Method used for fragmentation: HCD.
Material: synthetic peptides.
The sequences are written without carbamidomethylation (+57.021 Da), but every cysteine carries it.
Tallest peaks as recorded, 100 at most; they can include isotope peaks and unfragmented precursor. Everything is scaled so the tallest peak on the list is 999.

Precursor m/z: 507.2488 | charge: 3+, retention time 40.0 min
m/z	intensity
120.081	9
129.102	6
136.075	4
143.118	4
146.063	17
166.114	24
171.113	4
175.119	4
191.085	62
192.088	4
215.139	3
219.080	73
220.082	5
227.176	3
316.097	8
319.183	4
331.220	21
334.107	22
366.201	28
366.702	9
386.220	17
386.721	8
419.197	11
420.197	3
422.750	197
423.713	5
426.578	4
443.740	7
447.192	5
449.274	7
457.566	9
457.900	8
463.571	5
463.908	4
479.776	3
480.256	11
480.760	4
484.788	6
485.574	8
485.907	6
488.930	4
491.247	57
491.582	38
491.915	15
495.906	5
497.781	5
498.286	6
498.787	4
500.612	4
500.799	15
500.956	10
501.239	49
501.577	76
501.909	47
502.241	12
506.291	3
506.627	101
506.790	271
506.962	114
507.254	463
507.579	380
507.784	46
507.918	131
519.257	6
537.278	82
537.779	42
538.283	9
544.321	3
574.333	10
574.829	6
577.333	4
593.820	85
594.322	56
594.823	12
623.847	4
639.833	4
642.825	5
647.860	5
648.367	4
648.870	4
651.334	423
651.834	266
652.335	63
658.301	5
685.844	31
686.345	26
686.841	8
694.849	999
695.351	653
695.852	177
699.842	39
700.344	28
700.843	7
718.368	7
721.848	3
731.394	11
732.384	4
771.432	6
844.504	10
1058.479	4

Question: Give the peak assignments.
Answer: y2++ 166.114, y1 175.119, a2 191.085, a2 iso1 192.088, b2 219.080, b2 iso1 220.082, b3-H2O 316.097, y2 331.220, b3 334.107, y5++ 366.201, y5++ iso1 366.702, a4 419.197, a4 iso1 420.197, y6++ 423.713, b4 447.192, y11+++ 463.571, y11+++ iso1 463.908, y7++ 480.256, y7++ iso1 480.760, p-NH3+++ 501.577, p-NH3+++ iso1 501.909, p-NH3+++ iso2 502.241, y8++ 537.278, y8++ iso1 537.779, y8++ iso2 538.283, y9++ 593.820, y9++ iso1 594.322, y9++ iso2 594.823, y10-NH3++ 642.825, y10++ 651.334, y10++ iso1 651.834, y10++ iso2 652.335, y11-H2O++ 685.844, y11-H2O++ iso1 686.345, y11-H2O++ iso2 686.841, y11++ 694.849, y11++ iso1 695.351, y11++ iso2 695.852, y5 731.394

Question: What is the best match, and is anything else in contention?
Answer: MSDINLDWVDRR (prob. 99%)